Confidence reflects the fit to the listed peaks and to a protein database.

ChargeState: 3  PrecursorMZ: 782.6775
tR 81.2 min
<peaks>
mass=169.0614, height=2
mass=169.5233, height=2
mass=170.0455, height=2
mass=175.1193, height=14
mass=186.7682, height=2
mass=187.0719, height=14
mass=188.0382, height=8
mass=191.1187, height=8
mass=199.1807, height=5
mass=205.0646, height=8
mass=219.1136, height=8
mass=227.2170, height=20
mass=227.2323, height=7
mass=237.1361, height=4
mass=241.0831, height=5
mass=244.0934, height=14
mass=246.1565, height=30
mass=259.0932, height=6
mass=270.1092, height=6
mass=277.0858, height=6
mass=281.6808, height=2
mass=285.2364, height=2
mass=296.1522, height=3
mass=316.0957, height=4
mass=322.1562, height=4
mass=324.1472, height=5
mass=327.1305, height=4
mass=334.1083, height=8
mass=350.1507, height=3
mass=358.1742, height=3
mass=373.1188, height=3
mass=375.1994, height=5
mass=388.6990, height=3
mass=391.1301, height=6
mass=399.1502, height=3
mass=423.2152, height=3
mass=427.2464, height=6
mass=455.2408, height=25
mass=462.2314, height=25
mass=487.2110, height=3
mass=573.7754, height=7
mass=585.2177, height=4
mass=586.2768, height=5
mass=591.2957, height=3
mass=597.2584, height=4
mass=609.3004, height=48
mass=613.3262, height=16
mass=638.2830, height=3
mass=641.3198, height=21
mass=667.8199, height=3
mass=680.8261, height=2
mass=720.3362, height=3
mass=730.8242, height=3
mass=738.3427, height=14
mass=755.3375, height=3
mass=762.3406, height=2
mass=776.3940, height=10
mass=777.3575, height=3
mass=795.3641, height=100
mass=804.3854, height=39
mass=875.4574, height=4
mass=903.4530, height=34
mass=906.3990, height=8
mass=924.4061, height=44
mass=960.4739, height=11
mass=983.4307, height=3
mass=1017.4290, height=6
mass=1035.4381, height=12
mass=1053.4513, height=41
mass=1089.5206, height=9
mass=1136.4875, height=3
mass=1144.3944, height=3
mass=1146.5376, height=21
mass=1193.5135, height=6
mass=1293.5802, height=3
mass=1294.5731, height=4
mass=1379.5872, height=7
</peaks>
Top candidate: AFVHWYVGEGM(ox)EEGEFSEAR
Reliability: 99%
Mods: oxidation on M11
Calculated monoisotopic mass: 2345.0059 Da
Mass error: +2.0 ppm
Intensity explained: 86%
Bonds covered: 17 of 19
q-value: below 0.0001
Measured neutral mass: 2345.011 Da
Residues whose order the peaks leave open: A1-F2, V3-H4
Marked peaks: 169.0614 = internal GE-H2O; 175.1193 = y1; 187.0719 = internal GE; 191.1187 = a2; 205.0646 = internal GM(ox); 219.1136 = b2; 237.1361 = internal VH; 241.0831 = internal EE-H2O; 244.0934 = internal GEG; 246.1565 = y2; 259.0932 = internal EE; 277.0858 = internal M(ox)E; 296.1522 = y5-H2O++; 316.0957 = internal EGM(ox)-H2O; 322.1562 = internal WY-CO; 324.1472 = internal HW; 334.1083 = internal EGM(ox); 350.1507 = internal WY; 358.1742 = y3-NH3; 375.1994 = y3; 391.1301 = internal GEGM(ox); 423.2152 = internal VHW; 427.2464 = a4; 455.2408 = b4; 462.2314 = y4; 487.2110 = internal HWY; 573.7754 = b10++; 586.2768 = internal VHWY; 591.2957 = y5-H2O; 609.3004 = y5; 613.3262 = a5; 638.2830 = b11-H2O++; 641.3198 = b5; 720.3362 = y6-H2O; 738.3427 = y6; 776.3940 = a6; 777.3575 = y7-H2O; 795.3641 = y7; 804.3854 = b6; 875.4574 = a7; 903.4530 = b7; 906.3990 = y8-H2O; 924.4061 = y8; 960.4739 = b8; 1035.4381 = y9-H2O; 1053.4513 = y9; 1089.5206 = b9; 1136.4875 = y10-CH4SO; 1146.5376 = b10; 1193.5135 = y11-CH4SO; 1293.5802 = b11; 1294.5731 = b11 iso1

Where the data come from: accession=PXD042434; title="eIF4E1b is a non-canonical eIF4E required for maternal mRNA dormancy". Source organism: Danio rerio. The digestion used trypsin. Fragmentation | HCD.